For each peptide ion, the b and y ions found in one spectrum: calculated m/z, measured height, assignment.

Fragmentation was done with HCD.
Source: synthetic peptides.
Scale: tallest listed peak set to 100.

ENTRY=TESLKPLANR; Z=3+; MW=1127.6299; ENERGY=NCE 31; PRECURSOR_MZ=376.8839
ProductMz	I(rel) %	ion
175.119	22	y1+
231.098	11	b2+
285.672	9	y5++
289.162	5	y2+
349.719	9	y6++
360.199	16	y3+
449.777	7	y8++
473.283	7	y4+
514.298	6	y9++
570.336	100	y5+
698.431	7	y6+

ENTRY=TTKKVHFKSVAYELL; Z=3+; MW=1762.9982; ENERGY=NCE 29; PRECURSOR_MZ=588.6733
ProductMz	I(rel) %	ion
132.102	29	y1+
203.103	3	b2+
230.150	1	b4++
245.186	25	y2+
331.198	2	b3+
348.214	2	b6++
374.229	1	y3+
421.748	1	b7++
459.293	3	b4+
485.795	1	b8++
529.311	1	b9++
558.361	5	b5+
578.846	5	b10++
614.364	15	b11++
695.420	6	b6+
695.896	25	b12++
707.397	1	y6+
760.417	100	b13++
781.459	2	y13++
816.959	26	b14++
842.488	4	b7+
970.583	1	b8+
1156.684	1	b10+
1227.721	1	b11+

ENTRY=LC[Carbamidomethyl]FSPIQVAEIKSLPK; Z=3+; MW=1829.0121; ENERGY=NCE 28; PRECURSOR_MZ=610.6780
ProductMz	I(rel) %	ion
147.113	11	y1+
244.166	23	y2+
274.122	46	b2+
421.190	4	b3+
444.282	5	y4+
508.222	4	b4+
661.906	54	y12++
705.422	51	y13++
718.359	4	b6+
778.956	100	y14++
793.934	9	b14++
814.503	7	y7+
858.971	27	y15++
885.540	11	y8+
984.609	13	y9+
1112.667	8	y10+

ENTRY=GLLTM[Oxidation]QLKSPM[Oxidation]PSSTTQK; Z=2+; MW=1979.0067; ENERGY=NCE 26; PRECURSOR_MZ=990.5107
ProductMz	I(rel) %	ion
275.171	13	y2+
376.219	21	y3+
477.267	14	y4+
564.299	20	y5+
660.339	24	b6+
748.384	77	y7+
773.423	48	b7+
798.392	20	y14++
848.916	51	y15++
901.518	29	b8+
905.458	25	y16++
988.550	52	b9+
992.472	67	y9+
1079.504	100	y10+
1207.599	49	y11+
1232.638	40	b11+
1320.683	28	y12+
1503.755	13	b14+

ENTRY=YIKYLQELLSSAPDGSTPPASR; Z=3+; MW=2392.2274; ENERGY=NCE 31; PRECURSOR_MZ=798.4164
ProductMz	I(rel) %	ion
175.119	13	y1+
264.150	5	y5++
277.155	6	b2+
333.188	3	y3+
405.250	2	b3+
430.241	7	y4+
469.753	8	b7++
492.741	42	y10++
526.295	9	b8++
527.294	35	y5+
528.259	6	y11++
568.313	3	b4+
582.837	8	b9++
626.353	3	b10++
628.341	10	y6+
681.397	3	b5+
715.373	7	y7+
772.395	30	y8+
809.456	5	b6+
887.422	18	y9+
938.498	15	b7+
982.504	3	b18++
984.474	100	y10+
1051.582	18	b8+
1055.512	8	y11+
1059.047	3	y20++
1142.544	7	y12+
1229.576	9	y13+
1251.698	3	b10+
1409.767	4	b12+

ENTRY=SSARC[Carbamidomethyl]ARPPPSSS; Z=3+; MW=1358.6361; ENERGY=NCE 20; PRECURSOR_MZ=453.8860
ProductMz	I(rel) %	ion
106.050	23	y1+
175.071	5	b2+
193.082	21	y2+
395.193	11	b7++
443.719	9	b8++
492.246	3	b9++
584.288	95	b11++
627.804	100	b12++
636.809	3	y12++

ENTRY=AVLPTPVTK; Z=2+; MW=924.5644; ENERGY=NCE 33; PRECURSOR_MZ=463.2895
ProductMz	I(rel) %	ion
147.113	6	y1+
171.113	71	b2+
222.644	1	y4++
248.160	24	y2+
273.168	1	y5++
284.197	5	b3+
321.695	38	y6++
347.229	3	y3+
378.237	5	y7++
444.282	100	y4+
545.329	20	y5+
642.382	79	y6+
755.466	22	y7+

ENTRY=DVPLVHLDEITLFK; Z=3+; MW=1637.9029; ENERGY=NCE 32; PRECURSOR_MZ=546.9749
ProductMz	I(rel) %	ion
147.113	25	y1+
215.103	32	b2+
254.660	2	y4++
294.181	32	y2+
312.155	1	b3+
407.265	8	y3+
489.779	2	y8++
508.313	18	y4+
558.308	51	y9++
607.843	34	y10++
621.397	8	y5+
664.385	18	y11++
712.911	100	y12++
750.440	11	y6+
865.467	29	y7+
978.551	30	y8+
1115.609	27	y9+
1214.678	8	y10+

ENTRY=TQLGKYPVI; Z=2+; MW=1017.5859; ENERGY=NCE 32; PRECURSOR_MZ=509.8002
ProductMz	I(rel) %	ion
132.102	100	y1+
230.114	99	b2+
231.170	9	y2+
328.223	59	y3+
343.198	11	b3+
444.253	24	b8++
491.286	30	y4+
676.403	35	y6+
691.377	10	b6+
789.487	43	y7+
887.499	30	b8+

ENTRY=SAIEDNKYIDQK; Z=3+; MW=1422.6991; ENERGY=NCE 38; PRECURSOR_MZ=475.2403
ProductMz	I(rel) %	ion
147.113	66	y1+
159.076	100	b2+
272.160	9	b3+
275.171	90	y2+
390.198	65	y3+
397.724	3	y6++
454.745	12	y7++
503.282	49	y4+
512.259	7	y8++
576.780	18	y9++
666.346	75	y5+
794.441	17	y6+
908.484	12	y7+
1023.511	19	y8+
1152.553	12	y9+

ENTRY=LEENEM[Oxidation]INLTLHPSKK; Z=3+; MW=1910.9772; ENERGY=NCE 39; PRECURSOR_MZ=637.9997
ProductMz	I(rel) %	ion
147.113	51	y1+
243.134	43	b2+
275.208	19	y2+
362.240	17	y3+
372.177	8	b3+
459.293	100	y4+
596.352	18	y5+
649.368	6	y11++
709.436	8	y6+
810.483	27	y7+
835.433	29	y14++
923.567	9	y8+
1037.610	28	y9+
1150.694	13	y10+

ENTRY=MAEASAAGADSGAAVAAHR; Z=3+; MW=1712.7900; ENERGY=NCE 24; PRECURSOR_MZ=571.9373
ProductMz	I(rel) %	ion
175.119	4	y1+
203.085	50	b2+
227.630	1	y4++
277.164	2	y5++
312.178	4	y2+
312.682	3	y6++
332.127	34	b3+
348.201	1	y7++
376.712	2	y8++
383.215	8	y3+
403.165	17	b4+
420.228	5	y9++
454.252	18	y4+
477.741	6	y10++
490.197	6	b5+
513.260	6	y11++
541.771	60	y12++
553.320	11	y5+
561.234	6	b6+
577.289	68	y13++
612.808	51	y14++
624.358	11	y6+
632.271	5	b7+
656.324	100	y15++
689.292	1	b8+
691.842	82	y16++
695.395	4	y7+
752.416	8	y8+
756.363	87	y17++
760.329	1	b9+
770.346	1	b18++
791.882	45	y18++
839.448	6	y9+
875.356	1	b10+
954.475	6	y10+
962.388	1	b11+
1019.410	1	b12+
1025.512	2	y11+
1082.534	5	y12+
1090.447	1	b13+
1153.571	2	y13+
1161.484	1	b14+
1224.608	1	y14+